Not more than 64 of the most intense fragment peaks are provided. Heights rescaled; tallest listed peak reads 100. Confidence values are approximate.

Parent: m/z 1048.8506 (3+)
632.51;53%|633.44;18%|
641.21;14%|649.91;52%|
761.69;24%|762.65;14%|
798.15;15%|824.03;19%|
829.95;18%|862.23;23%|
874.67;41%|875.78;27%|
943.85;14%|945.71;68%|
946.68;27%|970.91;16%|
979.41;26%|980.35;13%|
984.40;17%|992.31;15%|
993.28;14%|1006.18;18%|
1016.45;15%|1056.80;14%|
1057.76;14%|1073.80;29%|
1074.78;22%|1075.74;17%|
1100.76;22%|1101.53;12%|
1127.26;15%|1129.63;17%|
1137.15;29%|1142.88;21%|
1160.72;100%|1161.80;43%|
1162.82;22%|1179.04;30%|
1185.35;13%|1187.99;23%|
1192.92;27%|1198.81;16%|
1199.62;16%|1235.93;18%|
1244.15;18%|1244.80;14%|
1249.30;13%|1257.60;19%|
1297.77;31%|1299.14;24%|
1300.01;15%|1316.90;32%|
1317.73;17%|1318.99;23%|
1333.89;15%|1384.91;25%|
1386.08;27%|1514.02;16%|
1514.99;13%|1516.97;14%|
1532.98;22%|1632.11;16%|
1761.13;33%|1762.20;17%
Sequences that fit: {"LSTLEDRTSALESEVESHSQALETLNER": "90%"}
Modified residues: none
Calculated mass: 3143.5218 Da
From protein: Chromosome segregation protein (JK351_18675, A0A8T5CSS3)
Residues: 79-106
Taxon: Haloferax volcanii
Observed mass: 3143.530 Da
Ion assignments: 632.51 is y_5, 761.69 is y_6, 874.67 is y_7, 945.71 is y_8, 1073.80 is y_9, 1160.72 is y_10, 1297.77 is y_11, 1384.91 is y_12, 1514.02 is y_13, 1187.99 is b_11, 1316.90 is b_12, 1532.98 is b_14, 1632.11 is b_15, 1761.13 is b_16, 1100.76 is b_20^2+, 1192.92 is b_22^2+, 1257.60 is b_23^2+, 798.15 is y_14-H2O^2+, 1057.76 is b_10-NH3, 984.40 is b_18-H2O^2+, 1127.26 is b_21-H2O^2+, 1056.80 is b_10-H2O or y_9-NH3, 633.44 is y_5 iso1, 762.65 is y_6 iso1, 875.78 is y_7 iso1, 946.68 is y_8 iso1, 1161.80 is y_10 iso1, 1317.73 is b_12 iso1, 1386.08 is y_12 iso1, 1762.20 is b_16 iso1

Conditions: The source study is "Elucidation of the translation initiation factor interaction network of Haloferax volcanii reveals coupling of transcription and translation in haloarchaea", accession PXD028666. Derived from Haloferax volcanii. The sample was digested using trypsin. Instrument and fragmentation method: LTQ Orbitrap Velos, CID. Fragment tolerance: 0.5 m/z.